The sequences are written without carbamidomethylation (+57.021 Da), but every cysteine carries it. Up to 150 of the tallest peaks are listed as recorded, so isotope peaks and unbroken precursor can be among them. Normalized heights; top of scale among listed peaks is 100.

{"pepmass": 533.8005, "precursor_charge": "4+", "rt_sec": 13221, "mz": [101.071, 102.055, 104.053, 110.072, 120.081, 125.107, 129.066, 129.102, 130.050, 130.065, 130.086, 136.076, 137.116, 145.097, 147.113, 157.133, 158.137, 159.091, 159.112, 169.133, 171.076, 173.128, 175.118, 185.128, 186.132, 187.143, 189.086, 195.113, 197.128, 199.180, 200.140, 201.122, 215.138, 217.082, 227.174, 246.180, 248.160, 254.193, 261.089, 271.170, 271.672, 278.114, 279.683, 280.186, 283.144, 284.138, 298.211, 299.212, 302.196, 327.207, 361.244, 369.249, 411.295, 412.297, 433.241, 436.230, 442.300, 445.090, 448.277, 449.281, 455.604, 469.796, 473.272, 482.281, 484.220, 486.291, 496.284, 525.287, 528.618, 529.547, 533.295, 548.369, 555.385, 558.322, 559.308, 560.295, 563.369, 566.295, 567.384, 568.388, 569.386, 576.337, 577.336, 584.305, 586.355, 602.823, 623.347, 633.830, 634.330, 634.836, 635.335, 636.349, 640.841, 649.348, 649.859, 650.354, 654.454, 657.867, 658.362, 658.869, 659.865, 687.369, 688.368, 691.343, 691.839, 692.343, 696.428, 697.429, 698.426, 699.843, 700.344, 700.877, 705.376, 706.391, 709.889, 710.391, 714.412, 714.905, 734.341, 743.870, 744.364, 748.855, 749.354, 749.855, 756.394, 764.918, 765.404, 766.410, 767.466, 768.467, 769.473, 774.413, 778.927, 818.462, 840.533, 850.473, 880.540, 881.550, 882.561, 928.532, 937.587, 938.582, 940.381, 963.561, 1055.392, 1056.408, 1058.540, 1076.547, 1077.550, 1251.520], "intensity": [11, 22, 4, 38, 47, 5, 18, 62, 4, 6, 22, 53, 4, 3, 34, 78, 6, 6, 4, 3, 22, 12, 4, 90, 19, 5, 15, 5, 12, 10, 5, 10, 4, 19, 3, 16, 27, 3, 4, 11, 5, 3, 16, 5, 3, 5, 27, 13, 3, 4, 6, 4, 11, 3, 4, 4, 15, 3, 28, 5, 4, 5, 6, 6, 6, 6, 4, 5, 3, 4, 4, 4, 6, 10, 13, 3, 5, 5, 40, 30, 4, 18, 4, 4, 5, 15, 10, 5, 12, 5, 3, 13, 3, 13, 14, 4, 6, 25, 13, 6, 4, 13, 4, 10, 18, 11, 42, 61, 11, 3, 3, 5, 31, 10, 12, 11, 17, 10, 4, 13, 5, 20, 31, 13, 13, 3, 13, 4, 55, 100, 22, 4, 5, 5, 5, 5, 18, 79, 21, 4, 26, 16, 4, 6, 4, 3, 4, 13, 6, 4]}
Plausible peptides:
  KKSEIQTLKEEIEQSLTK | confident
Molecular formula: C92H162N24O33 | Theoretical neutral mass: 2131.1736 Da | Precursor mass error: -0.3 ppm | Bond coverage: 13 of 17 | From protein: E3 ubiquitin/ISG15 ligase TRIM25 (TRIM25, Q14258) | Organism: Homo sapiens | Order taken from the database: S3-E4, T7-L8
Matched peaks:
ion	m/z
imm Q	101.071
imm E	102.055
b2²⁺	129.102
y1-NH3	130.086
y1	147.113
y2	248.160
y3	361.244
y4	448.277
y4 isotope	449.281
b4	473.272
precursor-NH3⁴⁺	529.547
y5-H2O	558.322
y5-NH3	559.308
y5	576.337
y5 isotope	577.336
b5	586.355
y10²⁺	602.823
b11-NH3²⁺	649.348
b11²⁺	657.867
y6-H2O	687.369
y6-H2O isotope	688.368
y6	705.376
y12²⁺	709.889
y12²⁺ isotope	710.391
b6	714.412
y13-H2O²⁺	764.918
y13-NH3²⁺	765.404
b13²⁺	778.927
y7	818.462
y9-H2O	1058.540
y9	1076.547
y9 isotope	1077.550

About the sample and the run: Organism of origin: Homo sapiens. The sample: strain: HCT116; material: cells; medium: SILAC RPMI 1640 with dialysed fetal bovine serum; method: triple SILAC, Q Exactive DDA Top12 proteome. Proteolysis was carried out with trypsin. Note that fragmentation was by HCD.